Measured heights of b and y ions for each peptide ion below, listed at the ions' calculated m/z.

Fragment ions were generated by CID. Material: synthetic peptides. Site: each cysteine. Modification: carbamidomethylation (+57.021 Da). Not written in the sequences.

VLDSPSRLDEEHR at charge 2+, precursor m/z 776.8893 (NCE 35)
312.1779[15] y(2)
328.1867[1] b(3)
378.2060[1] b(7)++
415.2187[1] b(4)
441.2205[6] y(3)
477.7412[1] y(7)++
492.2614[1] b(9)++
512.2715[1] b(5)
521.2573[1] y(8)++
556.7828[1] b(10)++
570.2631[26] y(4)
599.3035[1] b(6)
613.2996[100] y(10)++
621.3041[1] b(11)++
670.8131[2] y(11)++
685.2900[2] y(5)
689.8335[2] b(12)++
727.3552[1] y(12)++
755.4046[2] b(7)
798.3741[2] y(6)
868.4887[1] b(8)
954.4752[1] y(7)
983.5156[26] b(9)
1112.5582[7] b(10)
1138.5599[1] y(9)
1225.5920[1] y(10)
1241.6008[22] b(11)
1340.6189[1] y(11)
1378.6598[9] b(12)

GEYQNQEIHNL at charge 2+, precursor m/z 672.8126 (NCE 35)
246.1448[3] y(2)
313.1689[1] y(5)++
350.1347[8] b(3)
377.1981[1] y(6)++
383.2037[56] y(3)
478.1932[9] b(4)
496.2878[24] y(4)
498.2489[7] y(8)++
579.7805[100] y(9)++
592.2361[9] b(5)
607.2653[39] b(10)++
625.3304[44] y(5)
644.3018[3] y(10)++
720.2947[16] b(6)
753.3890[14] y(6)
849.3373[11] b(7)
867.4319[43] y(7)
962.4214[27] b(8)
995.4905[14] y(8)
1099.4803[6] b(9)
1158.5538[4] y(9)
1213.5232[1] b(10)

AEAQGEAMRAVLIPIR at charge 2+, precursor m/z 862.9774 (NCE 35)
272.1241[1] b(3)
288.2030[1] y(2)
385.2558[11] y(3)
400.1827[1] b(4)
457.2041[1] b(5)
469.3189[1] y(8)++
498.3398[5] y(4)
508.2349[2] b(10)++
534.8392[1] y(9)++
557.7691[2] b(11)++
570.3577[18] y(10)++
586.2467[1] b(6)
611.4239[6] y(5)
614.3112[1] b(12)++
634.8790[1] y(11)++
657.2839[1] b(7)
663.3897[2] y(12)++
710.4923[6] y(6)
719.3796[1] b(14)++
727.4190[4] y(13)++
762.9376[100] y(14)++
775.9216[1] b(15)++
781.5294[11] y(7)
788.3243[1] b(8)
827.4589[2] y(15)++
937.6306[1] y(8)
944.4254[5] b(9)
1015.4626[2] b(10)
1068.6710[1] y(9)
1114.5310[3] b(11)
1139.7081[1] y(10)
1227.6150[9] b(12)
1268.7507[1] y(11)
1325.7722[1] y(12)
1340.6991[31] b(13)
1437.7518[1] b(14)
1453.8308[1] y(13)
1524.8679[1] y(14)
1550.8359[14] b(15)

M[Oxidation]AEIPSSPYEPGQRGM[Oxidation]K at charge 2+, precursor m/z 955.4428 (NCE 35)
294.1482[1] y(2)
348.1224[12] b(3)
351.1697[1] y(3)
461.2065[11] b(4)
507.2708[1] y(4)
541.2584[1] y(9)++
558.2592[1] b(5)
589.7848[2] y(10)++
633.3008[2] y(11)++
635.3293[1] y(5)
645.2913[1] b(6)
676.8168[1] y(12)++
692.3508[1] y(6)
725.3432[62] y(13)++
732.3232[5] b(7)
781.8852[29] y(14)++
789.4036[68] y(7)
808.8723[1] b(15)++
829.3760[1] b(8)
846.4065[7] y(15)++
882.3900[7] b(16)++
918.4462[8] y(8)
992.4393[2] b(9)
1081.5095[2] y(9)
1121.4819[29] b(10)
1178.5623[35] y(10)
1218.5347[1] b(11)
1265.5942[10] y(11)
1275.5562[1] b(12)
1352.6263[4] y(12)
1403.6147[1] b(13)
1449.6791[100] y(13)
1559.7158[2] b(14)
1562.7632[4] y(14)
1691.8058[1] y(15)
1762.8429[1] y(16)
1763.7727[1] b(16)

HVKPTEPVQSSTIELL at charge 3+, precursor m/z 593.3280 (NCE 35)
183.1184[1] b(3)++
231.6448[1] b(4)++
237.1346[1] b(2)
245.1860[4] y(2)
282.1686[1] b(5)++
346.6899[1] b(6)++
365.2296[1] b(3)
374.2286[3] y(3)
395.2163[1] b(7)++
444.7505[7] b(8)++
462.2823[1] b(4)
487.3126[1] y(4)
508.7798[9] b(9)++
552.2958[4] b(10)++
563.3300[1] b(5)
588.3603[1] y(5)
646.3357[4] b(12)++
675.3923[1] y(6)
692.3726[1] b(6)
702.8777[19] b(13)++
762.4244[2] y(7)
767.3990[100] b(14)++
771.4247[1] y(14)++
789.4254[1] b(7)
820.9589[1] y(15)++
823.9410[61] b(15)++
888.4938[1] b(8)
890.4829[2] y(8)
989.5513[1] y(9)
1016.5524[1] b(9)
1086.6041[1] y(10)

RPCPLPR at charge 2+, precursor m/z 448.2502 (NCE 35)
175.1190[49] y(1)
254.1611[25] b(2)
256.1259[17] b(4)++
272.1717[23] y(2)
312.6679[7] b(5)++
321.6732[11] y(5)++
361.1943[12] b(6)++
370.1996[43] y(6)++
385.2558[21] y(3)
414.1918[30] b(3)
482.3085[46] y(4)
511.2446[8] b(4)
624.3286[100] b(5)
642.3392[30] y(5)
721.3814[23] b(6)
739.3920[82] y(6)

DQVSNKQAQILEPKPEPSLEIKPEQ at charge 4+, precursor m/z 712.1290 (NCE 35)
244.0928[11] b(2)
251.1370[1] y(4)++
276.1190[1] y(2)
307.6790[1] y(5)++
343.1612[7] b(3)
372.2003[5] y(6)++
373.1718[13] y(3)
400.6985[1] b(7)++
428.7424[15] y(7)++
430.1932[4] b(4)
436.2170[4] b(8)++
465.5891[1] y(12)+++
472.2584[1] y(8)++
497.9400[1] y(13)+++
500.2463[26] b(9)++
501.2667[35] y(4)
520.7848[30] y(9)++
544.2361[2] b(5)
556.7884[39] b(10)++
578.6489[1] y(15)+++
585.3060[1] y(10)++
613.3304[32] b(11)++
614.3508[80] y(5)
616.3436[7] y(16)+++
633.8325[4] y(11)++
635.0022[1] b(17)+++
659.0297[8] y(17)+++
664.0129[14] b(18)+++
672.3311[4] b(6)
677.8517[76] b(12)++
682.7087[2] y(18)+++
701.7075[5] b(19)+++
725.3950[7] y(19)+++
726.3781[5] b(13)++
743.3934[70] y(6)
744.7217[60] b(20)+++
746.4063[75] y(13)++
768.0933[2] y(20)+++
790.4255[4] b(14)++
800.3897[7] b(7)
806.1076[3] y(21)+++
810.9276[34] y(14)++
825.1147[8] b(22)+++
838.9520[1] b(15)++
856.4775[15] y(7)
857.4656[6] b(23)+++
868.1411[100] y(23)+++
871.4268[6] b(8)
900.4799[16] b(24)+++
903.4733[60] b(16)++
924.0117[26] y(16)++
943.5095[6] y(8)
951.9996[1] b(17)++
988.0410[23] y(17)++
995.5156[81] b(18)++
999.4854[10] b(9)
1023.5595[1] y(18)++
1040.5623[1] y(9)
1087.5887[1] y(19)++
1112.5695[8] b(10)
1151.6362[1] y(20)++
1169.6049[1] y(10)
1208.6577[1] y(21)++
1225.6536[4] b(11)
1266.6576[1] y(11)
1301.7080[1] y(23)++
1354.6962[5] b(12)
1733.9320[1] y(15)

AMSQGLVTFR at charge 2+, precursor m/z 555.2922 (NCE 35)
175.1190[15] y(1)
203.0849[16] b(2)
290.1169[8] b(3)
318.1974[1] y(5)++
322.1874[22] y(2)
410.7374[5] y(7)++
418.1755[10] b(4)
423.2350[86] y(3)
454.2534[100] y(8)++
475.1969[7] b(5)
519.7737[13] y(9)++
522.3035[76] y(4)
588.2810[21] b(6)
635.3875[17] y(5)
687.3494[43] b(7)
692.4090[84] y(6)
788.3971[12] b(8)
820.4676[21] y(7)
907.4996[94] y(8)
935.4655[4] b(9)
1038.5400[1] y(9)

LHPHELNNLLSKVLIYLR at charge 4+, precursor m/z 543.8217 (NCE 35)
162.4255[1] b(4)+++
174.6051[2] b(3)++
175.1190[10] y(1)
205.4397[2] b(5)+++
226.1368[6] y(3)++
243.1344[7] b(6)+++
243.1346[7] b(4)++
251.1503[100] b(2)
281.1487[3] b(7)+++
288.2030[10] y(2)
302.2041[4] y(7)+++
307.6559[10] b(5)++
319.1630[1] b(8)+++
331.2148[3] y(8)+++
339.2209[11] y(5)++
348.2030[2] b(3)
364.1979[28] b(6)++
368.9095[9] y(9)+++
388.7551[11] y(6)++
406.6042[2] y(10)+++
421.2194[38] b(7)++
444.6185[9] y(11)+++
451.2664[57] y(3)
452.8026[23] y(7)++
466.2614[13] b(12)+++
478.2408[95] b(8)++
485.2619[16] b(4)
496.3186[46] y(8)++
499.2842[38] b(13)+++
534.7829[80] b(9)++
552.8606[35] y(9)++
563.3417[60] y(14)+++
564.3504[83] y(4)
574.6735[10] b(15)+++
591.3250[31] b(10)++
609.0280[11] y(15)+++
609.4026[31] y(10)++
614.3045[24] b(5)
634.8409[10] b(11)++
666.4241[43] y(11)++
666.7227[43] b(17)+++
677.4344[84] y(5)
687.0652[14] y(17)+++
698.8884[31] b(12)++
723.4456[56] y(12)++
727.3886[9] b(6)
748.4226[28] b(13)++
776.5029[32] y(6)
779.9876[21] y(13)++
804.9647[21] b(14)++
841.4315[9] b(7)
844.5089[32] y(14)++
861.5067[6] b(15)++
904.5978[5] y(7)
913.0383[3] y(15)++
955.4744[5] b(8)
961.5648[1] y(16)++
991.6299[7] y(8)
999.5804[1] b(17)++
1068.5585[4] b(9)
1104.7140[1] y(9)
1181.6426[3] b(10)
1217.7980[1] y(10)
1268.6746[1] b(11)
1331.8409[1] y(11)